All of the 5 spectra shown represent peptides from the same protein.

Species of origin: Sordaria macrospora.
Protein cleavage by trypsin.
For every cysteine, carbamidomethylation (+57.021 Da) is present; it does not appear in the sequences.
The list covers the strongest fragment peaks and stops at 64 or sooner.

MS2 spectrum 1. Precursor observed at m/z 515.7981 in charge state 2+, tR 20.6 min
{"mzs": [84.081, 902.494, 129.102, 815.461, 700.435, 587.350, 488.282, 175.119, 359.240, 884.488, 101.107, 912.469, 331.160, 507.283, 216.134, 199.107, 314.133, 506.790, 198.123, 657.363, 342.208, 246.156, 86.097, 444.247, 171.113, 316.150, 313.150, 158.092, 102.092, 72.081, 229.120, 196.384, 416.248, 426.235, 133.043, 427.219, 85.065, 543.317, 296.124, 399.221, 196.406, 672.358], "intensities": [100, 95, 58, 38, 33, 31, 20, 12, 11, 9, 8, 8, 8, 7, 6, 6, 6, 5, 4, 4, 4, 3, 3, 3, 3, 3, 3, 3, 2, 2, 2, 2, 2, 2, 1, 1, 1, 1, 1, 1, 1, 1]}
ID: KSDLVELAR
Match confidence: 99%
Fragment ions: 175.12 -> y_1+ +R, 246.16 -> y_2+ +A, 359.24 -> y_3+ +L, 488.28 -> y_4+ +E, 587.35 -> y_5+ +V, 700.44 -> y_6+ +L, 815.46 -> y_7+ +D, 902.49 -> y_8+ +S, 216.13 -> b_2+ +KS, 331.16 -> b_3+ +D, 444.25 -> b_4+ +L, 543.32 -> b_5+ +V, 672.36 -> b_6+ +E, 158.09 -> y_1-NH3+, 884.49 -> y_8-H2O+, 198.12 -> b_2-H2O+, 199.11 -> b_2-NH3+, 313.15 -> b_3-H2O+, 314.13 -> b_3-NH3+, 426.24 -> b_4-H2O+, 427.22 -> b_4-NH3+, 101.11 -> a_1+, 416.25 -> a_4+, 506.79 -> parent-H2O++, 507.28 -> parent-NH3++, 229.12 -> int. DL, 316.15 -> int. SDL, 72.08 -> imm V, 84.08 -> imm K-NH3, 86.10 -> imm L/I

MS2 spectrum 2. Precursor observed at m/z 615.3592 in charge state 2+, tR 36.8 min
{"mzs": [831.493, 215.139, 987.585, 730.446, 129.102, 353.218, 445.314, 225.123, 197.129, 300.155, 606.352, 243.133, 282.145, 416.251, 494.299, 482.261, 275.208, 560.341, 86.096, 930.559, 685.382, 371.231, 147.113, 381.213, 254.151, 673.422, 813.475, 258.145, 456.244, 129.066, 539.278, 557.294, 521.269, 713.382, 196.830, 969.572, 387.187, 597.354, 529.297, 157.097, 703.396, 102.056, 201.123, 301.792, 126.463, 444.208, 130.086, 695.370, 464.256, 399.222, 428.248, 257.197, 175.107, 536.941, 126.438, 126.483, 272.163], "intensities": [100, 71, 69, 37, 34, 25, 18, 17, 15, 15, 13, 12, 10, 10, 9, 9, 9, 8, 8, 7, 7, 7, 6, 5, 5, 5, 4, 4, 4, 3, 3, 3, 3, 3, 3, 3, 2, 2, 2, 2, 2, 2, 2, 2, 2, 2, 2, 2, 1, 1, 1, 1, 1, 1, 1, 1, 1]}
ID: EIGVTGLDGLKK
Match confidence: 99%
Fragment ions: 147.11 -> y_1+ +K, 275.21 -> y_2+ +K, 445.31 -> y_4+ +GL, 560.34 -> y_5+ +D, 673.42 -> y_6+ +L, 730.45 -> y_7+ +G, 831.49 -> y_8+ +T, 416.25 -> y_8++, 930.56 -> y_9+ +V, 987.59 -> y_10+ +G, 494.30 -> y_10++, 243.13 -> b_2+ +EI, 300.16 -> b_3+ +G, 399.22 -> b_4+ +V, 557.29 -> b_6+ +TG, 129.10 -> y_1-H2O+, 130.09 -> y_1-NH3+, 257.20 -> y_2-H2O+, 813.48 -> y_8-H2O+, 969.57 -> y_10-H2O+, 225.12 -> b_2-H2O+, 282.15 -> b_3-H2O+, 381.21 -> b_4-H2O+, 482.26 -> b_5-H2O+, 539.28 -> b_6-H2O+, 102.06 -> a_1+, 215.14 -> a_2+, 272.16 -> a_3+, 371.23 -> a_4+, 529.30 -> a_6+, 606.35 -> parent-H2O++, 157.10 -> int. GV, 201.12 -> int. VT, 258.15 -> int. GVT, 387.19 -> int. TGLD, 86.10 -> imm L/I

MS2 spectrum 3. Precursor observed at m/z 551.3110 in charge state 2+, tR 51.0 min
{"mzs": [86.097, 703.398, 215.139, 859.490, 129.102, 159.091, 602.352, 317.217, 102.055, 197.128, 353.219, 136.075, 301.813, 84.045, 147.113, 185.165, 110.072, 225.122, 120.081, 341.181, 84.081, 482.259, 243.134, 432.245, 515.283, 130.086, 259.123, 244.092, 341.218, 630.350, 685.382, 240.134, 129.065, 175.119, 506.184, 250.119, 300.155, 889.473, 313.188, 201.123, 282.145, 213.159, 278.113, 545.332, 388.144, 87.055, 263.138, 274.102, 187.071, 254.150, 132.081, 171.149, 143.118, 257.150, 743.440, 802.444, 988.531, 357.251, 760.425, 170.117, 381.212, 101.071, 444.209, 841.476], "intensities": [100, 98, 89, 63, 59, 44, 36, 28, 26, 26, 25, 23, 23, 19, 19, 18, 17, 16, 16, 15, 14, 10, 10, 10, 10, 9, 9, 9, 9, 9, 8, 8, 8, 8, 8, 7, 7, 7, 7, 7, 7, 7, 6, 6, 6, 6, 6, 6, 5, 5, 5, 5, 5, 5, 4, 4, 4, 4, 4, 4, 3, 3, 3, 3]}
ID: EIGVTGLDGLK
Match confidence: 99%
Fragment ions: 147.11 -> y_1+ +K, 317.22 -> y_3+ +GL, 432.25 -> y_4+ +D, 545.33 -> y_5+ +L, 602.35 -> y_6+ +G, 703.40 -> y_7+ +T, 859.49 -> y_9+ +GV, 243.13 -> b_2+ +EI, 300.16 -> b_3+ +G, 129.10 -> y_1-H2O+, 130.09 -> y_1-NH3+, 685.38 -> y_7-H2O+, 841.48 -> y_9-H2O+, 225.12 -> b_2-H2O+, 282.15 -> b_3-H2O+, 381.21 -> b_4-H2O+, 482.26 -> b_5-H2O+, 102.06 -> a_1+, 215.14 -> a_2+, 201.12 -> int. VT, 84.05 -> imm E-H2O, 84.08 -> imm K-NH3, 86.10 -> imm L/I

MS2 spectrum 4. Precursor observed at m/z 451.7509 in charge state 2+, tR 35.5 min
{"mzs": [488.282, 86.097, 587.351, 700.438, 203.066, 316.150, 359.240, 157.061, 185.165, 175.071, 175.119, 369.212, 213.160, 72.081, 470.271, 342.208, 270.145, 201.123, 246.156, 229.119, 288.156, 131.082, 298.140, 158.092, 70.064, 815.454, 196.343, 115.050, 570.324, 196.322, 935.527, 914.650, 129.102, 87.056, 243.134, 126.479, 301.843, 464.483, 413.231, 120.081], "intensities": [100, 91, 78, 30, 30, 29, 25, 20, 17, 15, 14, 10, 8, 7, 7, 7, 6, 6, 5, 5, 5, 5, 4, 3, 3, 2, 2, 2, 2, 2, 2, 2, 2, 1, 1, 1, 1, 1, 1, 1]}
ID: SDLVELAR
Match confidence: 99%
Fragment ions: 175.12 -> y_1+ +R, 246.16 -> y_2+ +A, 359.24 -> y_3+ +L, 488.28 -> y_4+ +E, 587.35 -> y_5+ +V, 700.44 -> y_6+ +L, 815.45 -> y_7+ +D, 203.07 -> b_2+ +SD, 316.15 -> b_3+ +L, 158.09 -> y_1-NH3+, 470.27 -> y_4-H2O+, 570.32 -> y_5-NH3+, 298.14 -> b_3-H2O+, 175.07 -> a_2+, 288.16 -> a_3+, 185.17 -> int. LV-CO, 201.12 -> int. DL-CO, 213.16 -> int. LV, 229.12 -> int. DL, 243.13 -> int. EL, 72.08 -> imm V, 86.10 -> imm L/I

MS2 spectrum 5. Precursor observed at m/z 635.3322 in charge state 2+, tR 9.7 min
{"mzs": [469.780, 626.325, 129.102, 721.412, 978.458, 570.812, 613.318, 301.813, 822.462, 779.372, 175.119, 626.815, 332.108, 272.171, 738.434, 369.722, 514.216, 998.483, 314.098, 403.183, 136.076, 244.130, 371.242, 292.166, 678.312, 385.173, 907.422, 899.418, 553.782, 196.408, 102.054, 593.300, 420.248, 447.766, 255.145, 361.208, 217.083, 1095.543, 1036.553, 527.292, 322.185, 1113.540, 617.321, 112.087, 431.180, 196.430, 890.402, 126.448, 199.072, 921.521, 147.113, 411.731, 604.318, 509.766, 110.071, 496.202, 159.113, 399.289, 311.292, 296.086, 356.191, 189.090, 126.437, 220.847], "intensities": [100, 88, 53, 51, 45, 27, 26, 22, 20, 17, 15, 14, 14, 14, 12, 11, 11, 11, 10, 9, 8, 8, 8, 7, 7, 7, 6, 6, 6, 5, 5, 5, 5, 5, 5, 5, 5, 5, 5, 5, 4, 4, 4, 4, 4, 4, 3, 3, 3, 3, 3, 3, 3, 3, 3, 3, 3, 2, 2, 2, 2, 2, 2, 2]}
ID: ESDVTPNRVPR
Match confidence: 99%
Fragment ions: 175.12 -> y_1+ +R, 272.17 -> y_2+ +P, 371.24 -> y_3+ +V, 738.43 -> y_6+ +PNR, 369.72 -> y_6++, 420.25 -> y_7++ +T, 469.78 -> y_8++ +V, 527.29 -> y_9++ +D, 570.81 -> y_10++ +S, 217.08 -> b_2+ +ES, 332.11 -> b_3+ +D, 431.18 -> b_4+ +V, 899.42 -> b_8+, 998.48 -> b_9+ +V, 1095.54 -> b_10+ +P, 255.15 -> y_2-NH3+, 721.41 -> y_6-NH3+, 361.21 -> y_6-NH3++, 822.46 -> y_7-NH3+, 411.73 -> y_7-NH3++, 921.52 -> y_8-NH3+, 1036.55 -> y_9-NH3+, 199.07 -> b_2-H2O+, 314.10 -> b_3-H2O+, 514.22 -> b_5-H2O+, 102.05 -> a_1+, 189.09 -> a_2+, 403.18 -> a_4+, 626.33 -> parent-H2O++, 626.82 -> parent-NH3++, 112.09 -> imm R-NH3

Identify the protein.
Uncharacterized protein (SMACR_04368, A0A8S8ZEX7).

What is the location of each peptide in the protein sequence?
KSDLVELAR (14-22), SDLVELAR (15-22), EIGVTGLDGLK (23-33), EIGVTGLDGLKK (23-34), ESDVTPNRVPR (74-84).

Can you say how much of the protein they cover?
32 of the 395 residues, or 8%.